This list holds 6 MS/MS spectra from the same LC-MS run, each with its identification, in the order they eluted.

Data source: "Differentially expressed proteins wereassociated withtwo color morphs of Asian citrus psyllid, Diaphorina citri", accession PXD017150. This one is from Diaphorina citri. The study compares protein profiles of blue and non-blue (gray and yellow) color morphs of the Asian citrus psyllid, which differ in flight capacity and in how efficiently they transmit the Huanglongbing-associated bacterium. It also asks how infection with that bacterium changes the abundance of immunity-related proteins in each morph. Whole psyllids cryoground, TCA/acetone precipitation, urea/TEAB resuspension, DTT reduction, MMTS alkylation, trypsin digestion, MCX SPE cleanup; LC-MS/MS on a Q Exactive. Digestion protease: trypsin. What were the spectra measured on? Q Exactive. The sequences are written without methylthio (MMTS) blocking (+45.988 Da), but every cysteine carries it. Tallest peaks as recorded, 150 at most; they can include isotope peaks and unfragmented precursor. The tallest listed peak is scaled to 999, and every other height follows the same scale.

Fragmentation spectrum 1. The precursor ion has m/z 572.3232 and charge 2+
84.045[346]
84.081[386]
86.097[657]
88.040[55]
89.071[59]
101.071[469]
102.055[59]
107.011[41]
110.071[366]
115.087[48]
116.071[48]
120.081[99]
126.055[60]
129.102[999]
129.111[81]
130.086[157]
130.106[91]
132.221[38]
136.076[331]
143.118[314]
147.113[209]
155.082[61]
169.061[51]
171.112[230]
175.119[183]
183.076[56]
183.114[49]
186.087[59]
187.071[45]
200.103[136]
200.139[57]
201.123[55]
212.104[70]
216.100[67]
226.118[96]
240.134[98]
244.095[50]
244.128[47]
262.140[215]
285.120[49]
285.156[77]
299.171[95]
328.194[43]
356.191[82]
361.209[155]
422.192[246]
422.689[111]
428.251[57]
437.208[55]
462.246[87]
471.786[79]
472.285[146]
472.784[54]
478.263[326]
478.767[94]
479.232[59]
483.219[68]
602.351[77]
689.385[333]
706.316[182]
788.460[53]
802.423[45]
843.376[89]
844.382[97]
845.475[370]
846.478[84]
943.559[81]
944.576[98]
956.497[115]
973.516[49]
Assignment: VAQGVSGAIVDK (99%)
Bond coverage: 8 of 11 | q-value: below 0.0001 | Protein match: Inosine-5'-monophosphate dehydrogenase (LOC103508286, A0A1S3CZL5) | Protein positions: 392-403 | Stretches of unproven order: V1-A2, G7-I9
Fragment annotation: y1+ at 147.113; y2+ at 262.140; y3+ at 361.209; y6+ at 602.351; y7+ at 689.385; y8+ at 788.460; y9+ at 845.475; y10+ at 973.516; b2+ at 171.112; b3+ at 299.171; b4+ at 356.191; y1-H2O+ at 129.102; y1-NH3+ at 130.086; y2-H2O+ at 244.128; y10-NH3+ at 956.497; y10-H2O++ at 478.263; a2+ at 143.118; internal SGA at 216.100; internal QGV at 285.156; immonium Q-NH3 at 84.045; immonium K-NH3 at 84.081; immonium L/I at 86.097; immonium D at 88.040; immonium Q at 101.071; y1-H2O+ iso1 at 130.106; y10-H2O++ iso1 at 478.767; y9+ iso1 at 846.478

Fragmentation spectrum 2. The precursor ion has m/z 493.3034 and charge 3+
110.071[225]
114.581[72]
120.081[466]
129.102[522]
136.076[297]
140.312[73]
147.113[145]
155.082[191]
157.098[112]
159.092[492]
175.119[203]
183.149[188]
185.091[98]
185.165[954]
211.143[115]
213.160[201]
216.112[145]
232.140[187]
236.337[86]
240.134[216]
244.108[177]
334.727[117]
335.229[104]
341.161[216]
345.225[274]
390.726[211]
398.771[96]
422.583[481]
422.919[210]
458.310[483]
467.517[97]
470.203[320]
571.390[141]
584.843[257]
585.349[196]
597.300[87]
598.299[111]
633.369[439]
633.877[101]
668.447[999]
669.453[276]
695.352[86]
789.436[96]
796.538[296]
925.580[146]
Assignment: LVPGWEKPIIIGR (99%)
Bond coverage: 10 of 12 | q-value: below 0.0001 | Protein match: Isocitrate dehydrogenase [NADP] (LOC103521675, A0A1S3DMV7) | Protein positions: 119-131 | Stretches of unproven order: L1-V2, G4-W5
Fragment annotation: y1+ at 175.119; y2+ at 232.140; y3+ at 345.225; y4+ at 458.310; y5+ at 571.390; y6+ at 668.447; y6++ at 334.727; y7+ at 796.538; y7++ at 398.771; y8+ at 925.580; y10++ at 584.843; y11++ at 633.369; y11+++ at 422.583; b2+ at 213.160; a2+ at 185.165; internal PG at 155.082; internal PI-CO at 183.149; internal PI at 211.143; internal GW-CO at 216.112; internal GW at 244.108; internal PGW at 341.161; internal PGWE at 470.203; internal PGWEK at 598.299; internal PGWEKP at 695.352; immonium W at 159.092; y6++ iso1 at 335.229; y11+++ iso1 at 422.919; y10++ iso1 at 585.349; y6+ iso1 at 669.453

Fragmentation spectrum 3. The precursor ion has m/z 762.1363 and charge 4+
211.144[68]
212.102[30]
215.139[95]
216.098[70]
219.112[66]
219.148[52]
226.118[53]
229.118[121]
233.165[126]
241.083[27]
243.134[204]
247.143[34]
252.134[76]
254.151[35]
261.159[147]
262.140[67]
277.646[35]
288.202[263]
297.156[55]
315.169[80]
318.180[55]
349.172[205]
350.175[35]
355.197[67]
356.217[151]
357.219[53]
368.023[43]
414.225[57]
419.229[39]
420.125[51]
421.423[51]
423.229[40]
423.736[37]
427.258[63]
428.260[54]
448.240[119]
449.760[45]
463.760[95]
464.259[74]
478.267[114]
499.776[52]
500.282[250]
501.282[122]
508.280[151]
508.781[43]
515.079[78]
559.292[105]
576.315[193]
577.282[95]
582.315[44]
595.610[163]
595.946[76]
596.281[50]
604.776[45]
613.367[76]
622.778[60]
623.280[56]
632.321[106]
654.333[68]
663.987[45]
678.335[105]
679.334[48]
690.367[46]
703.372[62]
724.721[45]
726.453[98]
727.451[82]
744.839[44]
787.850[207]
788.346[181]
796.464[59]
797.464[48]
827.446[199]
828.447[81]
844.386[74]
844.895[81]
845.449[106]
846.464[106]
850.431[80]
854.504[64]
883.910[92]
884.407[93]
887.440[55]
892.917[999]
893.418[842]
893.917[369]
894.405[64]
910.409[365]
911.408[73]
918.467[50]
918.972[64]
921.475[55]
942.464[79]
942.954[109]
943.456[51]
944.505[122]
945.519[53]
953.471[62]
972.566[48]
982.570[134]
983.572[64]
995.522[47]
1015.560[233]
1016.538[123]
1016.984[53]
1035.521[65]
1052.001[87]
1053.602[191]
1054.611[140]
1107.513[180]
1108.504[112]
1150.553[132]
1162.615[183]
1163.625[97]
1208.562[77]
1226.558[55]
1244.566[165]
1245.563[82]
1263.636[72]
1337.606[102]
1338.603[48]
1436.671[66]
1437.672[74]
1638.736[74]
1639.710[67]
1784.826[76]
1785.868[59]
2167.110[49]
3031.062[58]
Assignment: KIGYNPATVAFVPISGWHGDNMLEVSDK (99%)
Bond coverage: 15 of 27 | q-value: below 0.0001 | Protein match: Elongation factor 1-alpha (LOC103514985, A0A1S3DCE5) | Protein positions: 180-207 | Stretches of unproven order: K1-N5, P6-T8, S15-W17, G19-M22, D27-K28
Fragment annotation: y2+ at 262.140; y3+ at 349.172; y4+ at 448.240; y5+ at 577.282; y6+ at 690.367; y10+ at 1107.513; y11+ at 1244.566; y11++ at 622.778; y14++ at 787.850; y15++ at 844.386; y16+ at 1784.826; y16++ at 892.917; y16+++ at 595.610; y17++ at 942.464; b5+ at 576.315; b8+ at 845.449; b8++ at 423.229; b9+ at 944.505; b10+ at 1015.560; b10++ at 508.280; b11+ at 1162.615; y11-H2O+ at 1226.558; y16-H2O++ at 883.910; b5-NH3+ at 559.292; b8-H2O+ at 827.446; b8-H2O++ at 414.225; b9-H2O++ at 463.760; b10-NH3++ at 499.776; internal PI at 211.144; internal NP at 212.102; internal AF at 219.112; internal FV-CO at 219.148; internal EV at 229.118; internal FV at 247.143; internal VAF at 318.180; internal PISG at 355.197; internal TVAF at 419.229; internal PISGWH at 678.335; y3+ iso1 at 350.175; b9-H2O++ iso1 at 464.259; b10++ iso1 at 508.781; y16+++ iso1 at 595.946; y16+++ iso2 at 596.281; y11++ iso1 at 623.280; internal PISGWH iso1 at 679.334; y14++ iso1 at 788.346; b8-H2O+ iso1 at 828.447; y15++ iso1 at 844.895; y16-H2O++ iso1 at 884.407; y16++ iso1 at 893.418; y16++ iso2 at 893.917; b11+ iso1 at 1163.625; y11+ iso1 at 1245.563
Another precursor seems to contribute: LELIAQQIIPDIR (2+, m/z 761.45): b2+ at 243.134; y2+ at 288.202; b3+ at 356.217; y4+ at 500.282; y5+ at 613.367; y6+ at 726.453; y7+ at 854.504; y8+ at 982.570; y9+ at 1053.602

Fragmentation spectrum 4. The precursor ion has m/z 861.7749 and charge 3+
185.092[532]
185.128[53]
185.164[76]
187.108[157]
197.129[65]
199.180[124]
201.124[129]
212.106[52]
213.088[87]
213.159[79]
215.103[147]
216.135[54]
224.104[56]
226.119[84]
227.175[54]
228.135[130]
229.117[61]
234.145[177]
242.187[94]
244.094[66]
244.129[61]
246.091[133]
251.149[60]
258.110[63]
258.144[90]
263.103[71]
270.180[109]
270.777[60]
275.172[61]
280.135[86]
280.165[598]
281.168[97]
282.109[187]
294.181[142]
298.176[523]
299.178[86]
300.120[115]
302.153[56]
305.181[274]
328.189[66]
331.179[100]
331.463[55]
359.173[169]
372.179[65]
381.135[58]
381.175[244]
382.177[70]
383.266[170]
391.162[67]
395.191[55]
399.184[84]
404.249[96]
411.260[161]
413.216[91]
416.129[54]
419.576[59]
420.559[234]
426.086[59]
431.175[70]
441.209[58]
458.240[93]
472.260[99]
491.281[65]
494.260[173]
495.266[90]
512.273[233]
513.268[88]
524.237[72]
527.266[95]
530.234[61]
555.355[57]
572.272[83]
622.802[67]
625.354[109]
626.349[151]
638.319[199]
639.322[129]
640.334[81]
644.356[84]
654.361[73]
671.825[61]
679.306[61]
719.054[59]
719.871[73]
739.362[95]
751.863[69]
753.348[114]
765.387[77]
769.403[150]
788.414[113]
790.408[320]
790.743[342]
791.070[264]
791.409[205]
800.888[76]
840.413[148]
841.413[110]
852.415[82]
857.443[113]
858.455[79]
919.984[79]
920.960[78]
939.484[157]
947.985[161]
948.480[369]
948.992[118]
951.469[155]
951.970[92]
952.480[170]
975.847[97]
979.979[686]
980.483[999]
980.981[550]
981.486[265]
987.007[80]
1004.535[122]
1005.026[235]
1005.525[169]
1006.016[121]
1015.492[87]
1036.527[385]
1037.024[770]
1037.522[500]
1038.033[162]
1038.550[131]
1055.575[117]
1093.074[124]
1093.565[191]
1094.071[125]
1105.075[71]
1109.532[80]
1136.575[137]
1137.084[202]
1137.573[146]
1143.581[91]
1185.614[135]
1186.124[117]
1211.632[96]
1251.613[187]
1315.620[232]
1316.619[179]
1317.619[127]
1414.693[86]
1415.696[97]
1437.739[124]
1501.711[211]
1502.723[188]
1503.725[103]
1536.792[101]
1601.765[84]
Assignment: VDPSIIGGMIVSVGDKYVDM[Oxidation]SVASK (99%)
Bond coverage: 20 of 24 | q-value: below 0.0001 | Stretches of unproven order: V1-D2, G8-M9, G14-D15, S24-K25
Fragment annotation: y2+ at 234.145; y3+ at 305.181; y4+ at 404.249; y5+ at 491.281; y6+ at 638.319; y7+ at 753.348; y8+ at 852.415; y9+ at 1015.492; y10+ at 1143.581; y12+ at 1315.620; y13+ at 1414.693; y14+ at 1501.711; y15++ at 800.888; y16++ at 857.443; y18++ at 951.469; y19++ at 979.979; y20++ at 1036.527; y21++ at 1093.074; y22++ at 1136.575; y23+++ at 790.408; b2+ at 215.103; b4+ at 399.184; b5+ at 512.273; b6+ at 625.354; y2-H2O+ at 216.135; y8-CH4SO+ at 788.414; y15-CH4SO+ at 1536.792; y19-CH4SO++ at 947.985; b4-H2O+ at 381.175; b5-H2O+ at 494.260; a2+ at 187.108; internal SVG-H2O at 226.119; internal IGG at 228.135; internal SVG at 244.129; internal GGM at 246.091; internal SVA at 258.144; internal PSI-H2O at 280.165; internal DPS-H2O at 282.109; internal PSI at 298.176; internal DPS at 300.120; internal GMI at 302.153; internal IGGM at 359.173; internal PSII at 411.260; internal PSI-H2O iso1 at 281.168; internal PSI iso1 at 299.178; b4-H2O+ iso1 at 382.177; b5-H2O+ iso1 at 495.266; y6+ iso1 at 639.322; y23+++ iso1 at 790.743; y23+++ iso2 at 791.070; y23+++ iso3 at 791.409; y18++ iso1 at 951.970; y18++ iso2 at 952.480; y19++ iso1 at 980.483; y19++ iso2 at 980.981; y19++ iso3 at 981.486; y20++ iso1 at 1037.024; y20++ iso2 at 1037.522; y22++ iso1 at 1137.084; y12+ iso1 at 1316.619; y12+ iso2 at 1317.619; y13+ iso1 at 1415.696; y14+ iso1 at 1502.723; y14+ iso2 at 1503.725

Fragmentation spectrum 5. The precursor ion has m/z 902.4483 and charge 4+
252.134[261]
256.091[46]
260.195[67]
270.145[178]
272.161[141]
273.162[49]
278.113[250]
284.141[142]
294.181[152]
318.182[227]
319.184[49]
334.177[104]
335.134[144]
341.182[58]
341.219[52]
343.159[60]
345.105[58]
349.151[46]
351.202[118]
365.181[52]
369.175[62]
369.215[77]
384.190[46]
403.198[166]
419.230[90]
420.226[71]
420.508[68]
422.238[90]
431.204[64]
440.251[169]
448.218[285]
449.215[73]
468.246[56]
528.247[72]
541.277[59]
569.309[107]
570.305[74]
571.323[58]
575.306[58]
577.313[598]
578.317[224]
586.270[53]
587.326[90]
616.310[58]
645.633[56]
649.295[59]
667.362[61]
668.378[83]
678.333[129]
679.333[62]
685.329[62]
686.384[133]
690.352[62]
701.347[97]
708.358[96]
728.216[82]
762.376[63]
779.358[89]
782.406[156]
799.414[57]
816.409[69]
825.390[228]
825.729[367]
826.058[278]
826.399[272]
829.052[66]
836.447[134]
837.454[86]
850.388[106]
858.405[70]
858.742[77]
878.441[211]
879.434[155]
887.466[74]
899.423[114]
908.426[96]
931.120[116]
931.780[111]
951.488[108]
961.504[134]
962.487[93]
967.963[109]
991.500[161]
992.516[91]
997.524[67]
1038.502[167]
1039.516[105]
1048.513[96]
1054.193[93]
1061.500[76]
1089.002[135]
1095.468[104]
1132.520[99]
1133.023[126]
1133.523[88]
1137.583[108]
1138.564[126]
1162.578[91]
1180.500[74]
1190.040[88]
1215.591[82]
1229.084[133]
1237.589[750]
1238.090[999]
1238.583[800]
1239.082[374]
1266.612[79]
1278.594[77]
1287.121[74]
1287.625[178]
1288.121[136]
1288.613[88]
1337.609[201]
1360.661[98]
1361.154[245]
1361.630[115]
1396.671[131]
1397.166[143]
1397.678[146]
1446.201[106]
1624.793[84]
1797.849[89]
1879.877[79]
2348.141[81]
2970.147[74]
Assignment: IGYNPATVAFVPISGWHGDNMLEVSDKMPWFK (99%)
Bond coverage: 19 of 31 | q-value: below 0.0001 | Protein match: Elongation factor 1-alpha (LOC103514985, A0A1S3DCE5) | Protein positions: 181-212 | Stretches of unproven order: I1-Y3, P5-A6, T7-V8, P12-I13, G15-D19, N20-M21, P29-W30, F31-K32
Fragment annotation: y2+ at 294.181; y4+ at 577.313; y5+ at 708.358; y6+ at 836.447; y7+ at 951.488; y8+ at 1038.502; y9+ at 1137.583; y10+ at 1266.612; y11++ at 690.352; y13+ at 1624.793; y18++ at 1089.002; y19++ at 1132.520; y21++ at 1237.589; y21+++ at 825.390; y22++ at 1287.121; y22+++ at 858.405; y23++ at 1360.661; y24+++ at 931.120; b3+ at 334.177; b4+ at 448.218; b6+ at 616.310; b9+ at 887.466; y21-NH3++ at 1229.084; y22-NH3++ at 1278.594; b5-NH3+ at 528.247; b8-NH3+ at 799.414; b22-NH3++ at 1162.578; a4+ at 420.226; internal PAT-H2O at 252.134; internal PAT at 270.145; internal ATV at 272.161; internal VAF at 318.182; internal GYN at 335.134; internal PATV at 369.215; internal NPAT at 384.190; internal TVAF at 419.230; internal PATVA at 440.251; internal PISGW at 541.277; internal PISGWH at 678.333; internal ATV iso1 at 273.162; internal VAF iso1 at 319.184; y4+ iso1 at 578.317; internal PISGWH iso1 at 679.333; y21+++ iso1 at 825.729; y21+++ iso2 at 826.058; y21+++ iso3 at 826.399; y6+ iso1 at 837.454; y22+++ iso1 at 858.742; y19++ iso1 at 1133.023; y19++ iso2 at 1133.523; y21++ iso1 at 1238.090; y21++ iso2 at 1238.583; y21++ iso3 at 1239.082; y22++ iso1 at 1287.625; y22++ iso2 at 1288.121; y22++ iso3 at 1288.613; y23++ iso1 at 1361.154

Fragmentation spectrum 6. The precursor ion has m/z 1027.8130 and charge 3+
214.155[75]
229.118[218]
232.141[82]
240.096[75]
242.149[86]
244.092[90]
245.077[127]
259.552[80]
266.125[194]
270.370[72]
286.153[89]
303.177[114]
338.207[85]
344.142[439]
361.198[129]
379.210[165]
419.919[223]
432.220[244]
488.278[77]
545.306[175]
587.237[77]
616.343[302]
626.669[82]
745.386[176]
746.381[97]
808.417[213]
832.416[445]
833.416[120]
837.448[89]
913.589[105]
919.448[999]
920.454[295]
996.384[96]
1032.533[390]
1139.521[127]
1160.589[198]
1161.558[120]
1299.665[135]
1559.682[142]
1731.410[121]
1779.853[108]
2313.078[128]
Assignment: VEDFPLCVHLVSDEYEQLSSEALEAGR (90%)
Bond coverage: 12 of 26 | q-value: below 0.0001 | Protein match: Large ribosomal subunit protein uL16 (LOC103508448, A0A3Q0IWT8) | Protein positions: 49-75 | Stretches of unproven order: V1-E2, F4-E16, G26-R27
Fragment annotation: y2+ at 232.141; y3+ at 303.177; y4+ at 432.220; y5+ at 545.306; y6+ at 616.343; y7+ at 745.386; y8+ at 832.416; y9+ at 919.448; y10+ at 1032.533; y11+ at 1160.589; b2+ at 229.118; b3+ at 344.142; y3-NH3+ at 286.153; internal QL-CO at 214.155; internal QL at 242.149; internal ED at 245.077; y8+ iso1 at 833.416; y9+ iso1 at 920.454